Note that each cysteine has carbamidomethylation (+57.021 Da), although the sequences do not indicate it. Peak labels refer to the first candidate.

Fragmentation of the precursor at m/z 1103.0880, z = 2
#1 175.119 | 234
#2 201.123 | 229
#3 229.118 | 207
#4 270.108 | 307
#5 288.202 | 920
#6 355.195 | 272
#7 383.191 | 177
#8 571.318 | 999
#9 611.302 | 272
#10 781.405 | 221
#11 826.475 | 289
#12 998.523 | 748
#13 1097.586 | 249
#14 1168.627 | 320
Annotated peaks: y(1) (175.119) | y(2) (288.202) | y(5) (571.318) | y(7) (826.475) | y(9) (998.523) | y(10) (1097.586) | y(11) (1168.627) | b(2) (229.118) | a(2) (201.123) | internal PGD (270.108) | internal PGDI (383.191) | internal PGDIVE (611.302)
Proposed peptides:
  DIVPGDIVEVAVGDK(+27.99)VPADIR (20%)
  DIVPGDIVEVAVGDK(+27.99)VPADLR (20%)
  other (60%)

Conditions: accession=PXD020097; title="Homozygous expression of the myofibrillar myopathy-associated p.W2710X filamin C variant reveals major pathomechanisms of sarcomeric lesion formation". The sample was sourced from Mus musculus. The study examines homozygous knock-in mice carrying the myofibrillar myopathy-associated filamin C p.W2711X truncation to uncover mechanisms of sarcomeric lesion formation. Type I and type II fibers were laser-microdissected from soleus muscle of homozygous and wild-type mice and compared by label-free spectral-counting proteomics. The sample: material: soleus muscle fiber sarcoplasm, laser-microdissected; extract: tryptic digest. Proteolysis: trypsin. Source instrument: Q Exactive.